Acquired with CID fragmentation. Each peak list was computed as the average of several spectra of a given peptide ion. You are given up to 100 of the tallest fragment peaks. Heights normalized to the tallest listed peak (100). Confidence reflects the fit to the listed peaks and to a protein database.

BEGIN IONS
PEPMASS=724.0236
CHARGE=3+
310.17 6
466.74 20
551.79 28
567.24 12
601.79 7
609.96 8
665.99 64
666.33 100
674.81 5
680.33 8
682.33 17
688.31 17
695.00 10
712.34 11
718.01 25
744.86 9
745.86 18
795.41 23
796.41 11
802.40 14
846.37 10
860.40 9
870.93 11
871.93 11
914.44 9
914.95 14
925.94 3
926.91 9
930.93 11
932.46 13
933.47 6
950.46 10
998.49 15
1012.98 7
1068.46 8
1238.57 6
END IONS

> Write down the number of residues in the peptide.
Residue count: 20.

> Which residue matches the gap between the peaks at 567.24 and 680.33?
With a residue mass of 113.08, leucine or isoleucine (L/I) matches the gap of 113.09.

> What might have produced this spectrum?
SSPASHLSWDGIHLTEAAYK
How sure: 0.99
Other contenders: none close

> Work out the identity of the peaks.
310.17 y2, 466.74 y8^2, 551.79 y10^2, 567.24 b6, 665.99 y18^3, 666.33 y18^3 M+1, 680.33 b7, 682.33 y6, 688.31 b13^2, 695.00 y19^3, 718.01 prec-H2O^3, 744.86 b14^2, 745.86 y13^2, 795.41 y7, 796.41 y7 M+1, 802.40 y14^2, 870.93 y15^2, 914.44 y16^2, 914.95 y16^2 M+1, 930.93 b18^2, 932.46 y8, 933.47 y8 M+1, 998.49 y18^2, 1068.46 b10, 1238.57 b12